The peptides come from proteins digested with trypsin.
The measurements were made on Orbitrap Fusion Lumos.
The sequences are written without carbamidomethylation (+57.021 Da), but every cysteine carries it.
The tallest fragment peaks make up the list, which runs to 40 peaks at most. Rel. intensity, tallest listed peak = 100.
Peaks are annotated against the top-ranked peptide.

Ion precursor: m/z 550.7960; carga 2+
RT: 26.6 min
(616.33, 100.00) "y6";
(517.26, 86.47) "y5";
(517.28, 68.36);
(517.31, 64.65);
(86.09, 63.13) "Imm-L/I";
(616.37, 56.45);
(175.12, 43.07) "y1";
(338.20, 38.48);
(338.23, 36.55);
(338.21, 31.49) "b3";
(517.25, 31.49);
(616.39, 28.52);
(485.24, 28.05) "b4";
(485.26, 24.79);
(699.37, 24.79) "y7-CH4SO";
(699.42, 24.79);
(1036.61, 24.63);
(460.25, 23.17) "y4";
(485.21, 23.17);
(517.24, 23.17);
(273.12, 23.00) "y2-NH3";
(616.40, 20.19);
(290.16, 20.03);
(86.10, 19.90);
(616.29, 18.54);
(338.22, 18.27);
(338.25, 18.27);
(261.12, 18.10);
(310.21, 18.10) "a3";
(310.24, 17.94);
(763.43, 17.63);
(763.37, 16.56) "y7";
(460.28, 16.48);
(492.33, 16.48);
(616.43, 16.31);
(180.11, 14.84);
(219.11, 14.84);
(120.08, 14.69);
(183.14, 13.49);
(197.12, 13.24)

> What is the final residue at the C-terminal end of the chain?
Arginine, written R.

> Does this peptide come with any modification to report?
Yes, cyclisation to pyroglutamate on the N-terminus and oxidation on M4.

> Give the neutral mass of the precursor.
1099.577 Da, which is the difference m/z − 1.00728 multiplied by 2.

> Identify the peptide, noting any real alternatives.
(-17.03)-QLLM(+15.99)VGGLDR
ID confidence: 99%

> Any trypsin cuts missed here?
The peptide contains none.